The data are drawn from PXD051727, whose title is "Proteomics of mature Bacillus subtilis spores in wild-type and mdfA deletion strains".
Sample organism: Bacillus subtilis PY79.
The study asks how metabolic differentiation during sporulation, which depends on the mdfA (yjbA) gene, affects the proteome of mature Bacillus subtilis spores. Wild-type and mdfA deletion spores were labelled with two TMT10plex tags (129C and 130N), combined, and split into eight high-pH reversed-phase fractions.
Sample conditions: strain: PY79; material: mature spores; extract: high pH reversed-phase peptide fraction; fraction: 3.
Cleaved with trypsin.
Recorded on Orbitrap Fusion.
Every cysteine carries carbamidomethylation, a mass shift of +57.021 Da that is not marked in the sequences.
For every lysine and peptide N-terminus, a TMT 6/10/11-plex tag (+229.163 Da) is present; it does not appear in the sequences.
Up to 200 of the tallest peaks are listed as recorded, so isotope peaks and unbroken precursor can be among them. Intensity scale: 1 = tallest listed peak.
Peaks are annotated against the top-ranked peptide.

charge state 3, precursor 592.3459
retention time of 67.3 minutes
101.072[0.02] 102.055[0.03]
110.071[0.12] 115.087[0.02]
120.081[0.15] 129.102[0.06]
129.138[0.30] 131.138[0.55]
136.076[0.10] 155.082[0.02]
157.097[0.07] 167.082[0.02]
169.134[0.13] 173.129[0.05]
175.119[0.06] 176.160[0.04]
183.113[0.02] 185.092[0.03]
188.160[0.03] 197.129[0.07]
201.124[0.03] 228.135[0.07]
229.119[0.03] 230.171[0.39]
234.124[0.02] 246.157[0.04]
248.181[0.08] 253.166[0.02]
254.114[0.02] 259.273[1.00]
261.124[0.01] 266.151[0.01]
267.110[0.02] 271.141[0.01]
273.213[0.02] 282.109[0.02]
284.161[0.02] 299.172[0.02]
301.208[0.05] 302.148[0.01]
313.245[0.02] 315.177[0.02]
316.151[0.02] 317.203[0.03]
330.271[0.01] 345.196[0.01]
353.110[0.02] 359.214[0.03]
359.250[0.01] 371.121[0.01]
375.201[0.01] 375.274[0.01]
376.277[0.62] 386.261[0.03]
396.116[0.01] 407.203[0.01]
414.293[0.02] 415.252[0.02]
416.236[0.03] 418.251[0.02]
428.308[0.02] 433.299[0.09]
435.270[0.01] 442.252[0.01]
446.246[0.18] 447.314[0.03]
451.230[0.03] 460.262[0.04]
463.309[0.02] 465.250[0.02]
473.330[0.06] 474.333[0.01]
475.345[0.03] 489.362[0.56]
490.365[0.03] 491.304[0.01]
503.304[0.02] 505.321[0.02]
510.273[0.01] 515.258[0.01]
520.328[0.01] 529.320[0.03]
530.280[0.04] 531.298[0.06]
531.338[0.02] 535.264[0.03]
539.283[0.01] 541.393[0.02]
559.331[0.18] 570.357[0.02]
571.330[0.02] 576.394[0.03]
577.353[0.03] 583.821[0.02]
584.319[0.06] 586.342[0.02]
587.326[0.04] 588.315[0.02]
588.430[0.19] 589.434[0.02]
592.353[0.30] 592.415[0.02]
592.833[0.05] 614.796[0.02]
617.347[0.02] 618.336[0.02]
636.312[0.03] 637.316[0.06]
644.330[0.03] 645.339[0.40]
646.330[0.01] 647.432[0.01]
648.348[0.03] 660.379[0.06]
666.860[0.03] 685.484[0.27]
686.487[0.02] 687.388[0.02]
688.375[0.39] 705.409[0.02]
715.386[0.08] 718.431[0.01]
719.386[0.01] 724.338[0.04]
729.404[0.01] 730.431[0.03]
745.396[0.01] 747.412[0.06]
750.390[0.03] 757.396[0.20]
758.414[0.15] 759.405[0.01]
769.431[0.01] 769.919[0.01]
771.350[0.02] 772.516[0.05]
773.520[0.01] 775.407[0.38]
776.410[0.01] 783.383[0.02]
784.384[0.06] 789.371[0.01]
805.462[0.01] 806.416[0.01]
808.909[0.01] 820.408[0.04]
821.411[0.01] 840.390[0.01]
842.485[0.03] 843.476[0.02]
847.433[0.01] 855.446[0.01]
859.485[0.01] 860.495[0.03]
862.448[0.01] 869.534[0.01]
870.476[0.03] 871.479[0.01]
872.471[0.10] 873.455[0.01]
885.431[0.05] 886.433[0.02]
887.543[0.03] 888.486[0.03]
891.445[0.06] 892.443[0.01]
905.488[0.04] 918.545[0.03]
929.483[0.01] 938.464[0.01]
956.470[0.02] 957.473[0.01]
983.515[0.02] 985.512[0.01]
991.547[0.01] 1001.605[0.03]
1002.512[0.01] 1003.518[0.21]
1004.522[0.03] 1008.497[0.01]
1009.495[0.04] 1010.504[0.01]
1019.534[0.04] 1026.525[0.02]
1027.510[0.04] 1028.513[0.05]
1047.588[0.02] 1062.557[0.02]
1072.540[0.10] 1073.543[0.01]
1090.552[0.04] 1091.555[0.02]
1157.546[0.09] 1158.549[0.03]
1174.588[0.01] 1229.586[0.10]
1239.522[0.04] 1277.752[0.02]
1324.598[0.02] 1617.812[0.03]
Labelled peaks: 102.055 (immonium E); 129.138 (tag reporter); 131.138 (tag reporter); 230.171 (tag ion); 266.151 (internal SPV-H2O); 284.161 (internal SPV); 316.151 (internal SID); 317.203 (b1); 359.250 (y1-NH3); 376.277 (y1); 418.251 (a2); 435.270 (y6-H2O++); 446.246 (b2); 489.362 (y2); 490.365 (y2 iso1); 531.338 (a3); 559.331 (b3); 586.342 (parent-H2O+++); 588.430 (y3); 589.434 (y3 iso1); 660.379 (a4); 685.484 (y4); 686.487 (y4 iso1); 688.375 (b4); 747.412 (a5); 757.396 (b5-H2O); 772.516 (y5); 773.520 (y5 iso1); 775.407 (b5); 776.410 (b5 iso1); 860.495 (a6); 869.534 (y6-H2O); 870.476 (b6-H2O); 871.479 (b6-H2O iso1); 887.543 (y6); 888.486 (b6); 985.512 (b7-H2O); 1003.518 (b7); 1004.522 (b7 iso1); 1062.557 (a8); 1072.540 (b8-H2O); 1073.543 (b8-H2O iso1); 1090.552 (b8); 1091.555 (b8 iso1)
Possible sequences:
- SELESIDSPVIK (99%)
Modified residues: only the fixed ones; Elemental formula: C73[13C]8H137N15[15N]2O26; Monoisotopic mass: 1774.0130 Da; Error: +1.6 ppm; Explained intensity: 45%; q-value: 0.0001; From protein: Ornithine aminotransferase (rocD, P38021); Location: 324-335; Stretches of unproven order: none
Apparently also in the isolation window: ETANINFIGNVEAR [z=3] - 175.119 (y1); 246.157 (y2); 375.201 (y3); 460.262 (b2); 531.298 (b3); 588.315 (y5); 645.339 (b4); 758.414 (y7); 872.471 (b6); 905.488 (y8); 1019.534 (b7)